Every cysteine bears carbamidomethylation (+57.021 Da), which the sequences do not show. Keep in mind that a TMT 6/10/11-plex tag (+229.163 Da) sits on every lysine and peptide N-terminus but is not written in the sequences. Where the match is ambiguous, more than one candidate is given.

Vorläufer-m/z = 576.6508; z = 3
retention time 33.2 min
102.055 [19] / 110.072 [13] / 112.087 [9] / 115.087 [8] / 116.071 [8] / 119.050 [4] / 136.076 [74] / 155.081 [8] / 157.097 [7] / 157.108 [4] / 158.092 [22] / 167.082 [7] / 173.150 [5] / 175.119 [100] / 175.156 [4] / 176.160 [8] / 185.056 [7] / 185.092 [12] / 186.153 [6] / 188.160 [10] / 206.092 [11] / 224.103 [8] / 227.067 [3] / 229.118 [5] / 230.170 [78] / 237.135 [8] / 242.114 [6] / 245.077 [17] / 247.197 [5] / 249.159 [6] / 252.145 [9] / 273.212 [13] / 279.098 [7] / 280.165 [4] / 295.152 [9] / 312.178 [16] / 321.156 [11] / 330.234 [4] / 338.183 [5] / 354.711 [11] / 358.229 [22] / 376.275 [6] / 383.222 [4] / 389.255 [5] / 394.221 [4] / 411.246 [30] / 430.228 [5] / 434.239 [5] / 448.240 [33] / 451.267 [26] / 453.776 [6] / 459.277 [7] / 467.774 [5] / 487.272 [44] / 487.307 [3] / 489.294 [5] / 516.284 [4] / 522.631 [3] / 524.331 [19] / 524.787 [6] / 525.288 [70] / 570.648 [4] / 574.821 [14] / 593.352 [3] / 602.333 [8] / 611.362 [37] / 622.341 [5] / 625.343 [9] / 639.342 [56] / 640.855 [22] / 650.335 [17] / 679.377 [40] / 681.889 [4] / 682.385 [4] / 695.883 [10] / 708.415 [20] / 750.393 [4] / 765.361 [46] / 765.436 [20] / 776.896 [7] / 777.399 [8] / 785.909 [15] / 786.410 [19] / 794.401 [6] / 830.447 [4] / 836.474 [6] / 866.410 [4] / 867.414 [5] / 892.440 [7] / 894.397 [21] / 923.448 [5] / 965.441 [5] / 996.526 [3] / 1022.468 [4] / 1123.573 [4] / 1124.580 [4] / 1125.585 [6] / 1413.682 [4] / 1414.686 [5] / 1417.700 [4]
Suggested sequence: W[+31.9898]KEDVELYR
Estimated confidence: probable, 90%
Also possible: none
Theoretical neutral mass: 1726.9296 Da
Matched intensity: 47%
Bonds covered: 8 of 8
Order taken from the database: none
Annotated peaks:
102.06: immonium E
112.09: immonium R-NH3
136.08: immonium Y
157.11: y1-H2O+
158.09: y1-NH3+
175.12: y1+
230.17: whole tag
321.16: y2-NH3+
338.18: y2+
434.24: y3-NH3+
448.24: b1+
451.27: y3+
467.77: b3++
516.28: b4-H2O++
525.29: b4++
570.65: p-H2O+++
574.82: b5++
602.33: int. KED
639.34: b6++
640.86: y8++
679.38: y5+
695.88: b7++
794.40: y6+
923.45: y7+

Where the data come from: The origin of the sample is Mus musculus. Experimental condition: strain: C57BL/6 background; material: tibialis anterior muscle; health: mixed: healthy and Duchenne muscular dystrophy models; multiplexed genotypes: wild type, mdx, mdx52 (3 mice each); fraction: IEF fraction 64. Protein cleavage by trypsin. Spectra were acquired by HCD fragmentation; the instrument was Q Exactive.